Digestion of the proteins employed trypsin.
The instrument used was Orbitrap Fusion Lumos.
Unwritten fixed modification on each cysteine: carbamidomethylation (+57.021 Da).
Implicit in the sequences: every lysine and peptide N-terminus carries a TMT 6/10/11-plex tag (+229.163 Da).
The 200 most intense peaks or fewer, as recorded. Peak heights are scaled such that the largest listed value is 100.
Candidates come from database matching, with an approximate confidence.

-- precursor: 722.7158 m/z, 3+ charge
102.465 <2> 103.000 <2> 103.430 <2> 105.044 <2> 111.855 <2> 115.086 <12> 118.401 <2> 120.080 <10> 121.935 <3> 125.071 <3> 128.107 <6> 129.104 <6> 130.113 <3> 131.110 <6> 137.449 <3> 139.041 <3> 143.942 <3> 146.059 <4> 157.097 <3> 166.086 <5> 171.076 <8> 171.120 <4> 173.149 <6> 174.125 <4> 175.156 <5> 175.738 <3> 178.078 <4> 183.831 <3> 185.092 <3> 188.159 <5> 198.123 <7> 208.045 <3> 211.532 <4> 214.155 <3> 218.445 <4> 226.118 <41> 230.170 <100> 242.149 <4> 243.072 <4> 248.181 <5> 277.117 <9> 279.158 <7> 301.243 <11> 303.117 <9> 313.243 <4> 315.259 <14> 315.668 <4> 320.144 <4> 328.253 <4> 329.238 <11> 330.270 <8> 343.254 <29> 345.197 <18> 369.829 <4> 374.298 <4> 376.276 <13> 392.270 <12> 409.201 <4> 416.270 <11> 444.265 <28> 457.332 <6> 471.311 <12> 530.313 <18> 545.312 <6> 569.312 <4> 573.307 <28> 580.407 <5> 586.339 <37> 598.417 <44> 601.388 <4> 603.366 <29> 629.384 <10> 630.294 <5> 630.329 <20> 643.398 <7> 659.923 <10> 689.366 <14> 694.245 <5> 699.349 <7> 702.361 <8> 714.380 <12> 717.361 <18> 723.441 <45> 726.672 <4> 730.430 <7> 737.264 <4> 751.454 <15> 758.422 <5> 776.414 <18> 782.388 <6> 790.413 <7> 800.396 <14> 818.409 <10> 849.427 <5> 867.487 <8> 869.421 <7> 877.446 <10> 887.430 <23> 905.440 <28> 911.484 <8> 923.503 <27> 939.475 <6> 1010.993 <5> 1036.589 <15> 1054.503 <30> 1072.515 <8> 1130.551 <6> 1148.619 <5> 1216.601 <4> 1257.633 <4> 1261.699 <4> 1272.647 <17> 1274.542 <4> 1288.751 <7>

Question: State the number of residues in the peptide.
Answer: 16 amino acid residues.

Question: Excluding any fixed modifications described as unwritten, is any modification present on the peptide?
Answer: No.

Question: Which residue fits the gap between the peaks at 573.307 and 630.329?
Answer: The difference is 57.022, which corresponds to glycine (G), residue mass 57.021.

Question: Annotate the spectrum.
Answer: y1 at 166.086, y4 at 751.454, y6 at 923.503, y7 at 1036.589, y9 at 1261.699, b1 at 345.197, b2 at 444.265, b3 at 573.307, b4 at 630.329, b5 at 717.361, b6 at 818.409, b7 at 905.440, b9 at 1130.551, y2-H2O at 277.117, b5-H2O at 699.349, b6-H2O at 800.396, b7-H2O at 887.430, a2 at 416.270, a3 at 545.312, a5 at 689.366, a6 at 790.413, a7 at 877.446, int GDK at 530.313, int GDKV at 629.384, int IGDK at 643.398, imm. F at 120.080, whole tag at 230.170

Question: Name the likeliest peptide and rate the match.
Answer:
1. DVEGSTSPQIGDKVEF: 99%

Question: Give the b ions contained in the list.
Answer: b1, b2, b3, b4, b5, b6, b7 and b9.

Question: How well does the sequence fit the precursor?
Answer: theoretical_mz=722.7159; error=-0.1 ppm.

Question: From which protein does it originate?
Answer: Cold shock domain-containing protein E1 (Csde1, Q91W50), residues 476 to 491.

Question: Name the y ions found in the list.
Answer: y1, y4, y6, y7 and y9.